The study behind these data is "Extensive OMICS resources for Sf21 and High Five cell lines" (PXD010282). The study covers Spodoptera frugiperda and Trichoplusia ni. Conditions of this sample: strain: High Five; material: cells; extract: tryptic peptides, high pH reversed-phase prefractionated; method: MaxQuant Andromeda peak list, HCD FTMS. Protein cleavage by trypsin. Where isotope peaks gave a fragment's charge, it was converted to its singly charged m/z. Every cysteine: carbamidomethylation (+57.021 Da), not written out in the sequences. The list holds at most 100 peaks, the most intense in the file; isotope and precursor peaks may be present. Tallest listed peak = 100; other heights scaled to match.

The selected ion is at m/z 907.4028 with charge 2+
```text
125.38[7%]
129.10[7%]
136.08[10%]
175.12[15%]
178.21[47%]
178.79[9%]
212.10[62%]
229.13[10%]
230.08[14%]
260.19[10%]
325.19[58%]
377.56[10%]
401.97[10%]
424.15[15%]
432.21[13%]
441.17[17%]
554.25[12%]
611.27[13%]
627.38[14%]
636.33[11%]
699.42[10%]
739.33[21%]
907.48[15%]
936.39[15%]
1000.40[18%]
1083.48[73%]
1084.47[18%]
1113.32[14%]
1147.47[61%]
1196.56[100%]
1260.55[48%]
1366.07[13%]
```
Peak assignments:
* 175.12 = y1
* 611.27 = y4
* 739.33 = y6
* 1000.40 = y8
* 1147.47 = y9
* 1260.55 = y10
* 230.08 = b2
* 441.17 = b4
* 554.25 = b5
* 1196.56 = y10-64
* 424.15 = b4-17
* 325.19 = PNL internal
Best match: DNPNLLFNM(+15.99)AGFECR [very high]
Chemical formula: C77H116N22O25S2 | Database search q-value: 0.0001 | Residues the ladder does not order: D1-N2, P3-N4, N8-M9, A10-G11, F12-C14